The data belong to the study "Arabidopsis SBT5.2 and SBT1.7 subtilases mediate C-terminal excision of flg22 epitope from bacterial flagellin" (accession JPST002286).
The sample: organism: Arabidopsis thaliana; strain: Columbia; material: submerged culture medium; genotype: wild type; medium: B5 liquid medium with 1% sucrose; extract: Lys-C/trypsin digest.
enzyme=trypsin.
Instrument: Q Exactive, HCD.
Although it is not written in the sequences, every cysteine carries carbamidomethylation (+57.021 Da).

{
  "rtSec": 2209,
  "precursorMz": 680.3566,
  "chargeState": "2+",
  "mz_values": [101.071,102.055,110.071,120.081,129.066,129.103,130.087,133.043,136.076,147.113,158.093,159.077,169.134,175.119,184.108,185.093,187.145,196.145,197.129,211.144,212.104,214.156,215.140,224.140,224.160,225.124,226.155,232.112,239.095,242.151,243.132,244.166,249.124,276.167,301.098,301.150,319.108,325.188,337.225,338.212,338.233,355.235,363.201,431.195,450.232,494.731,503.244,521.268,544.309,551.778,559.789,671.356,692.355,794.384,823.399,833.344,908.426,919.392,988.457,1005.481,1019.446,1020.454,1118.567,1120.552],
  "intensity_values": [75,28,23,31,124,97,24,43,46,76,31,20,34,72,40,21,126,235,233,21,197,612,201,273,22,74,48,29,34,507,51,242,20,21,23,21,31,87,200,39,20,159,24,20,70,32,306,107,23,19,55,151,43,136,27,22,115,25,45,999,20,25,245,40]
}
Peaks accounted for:
mz,ion
175.12,y1
276.17,y2
363.20,y3
450.23,y4
521.27,y5
794.38,y7
908.43,y8
1005.48,y9
503.24,y9++
1118.57,y10
559.79,y10++
242.15,b2
355.24,b3
158.09,y1-NH3
988.46,y9-NH3
494.73,y9-NH3++
224.14,b2-H2O
225.12,b2-NH3
337.23,b3-H2O
338.21,b3-NH3
101.07,a1
214.16,a2
671.36,precursor-H2O++
159.08,int(AS)
184.11,int(PN-CO)
211.14,int(LP)
212.10,int(PN)
301.10,int(CAS-H2O)
319.11,int(CAS)
325.19,int(LPN)
133.04,imm(C(cam))
Candidates:
1. QILPNLCASSTR [0.99]
Modifications: only the fixed ones | Formula: C56H98N18O19S | Error: +0.7 ppm | Intensity explained: 70% | Cleavages seen: 9 of 11 | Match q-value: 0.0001 | Observed mass: 1358.699 Da | Residues the ladder does not order: Q1-I2, L6-C7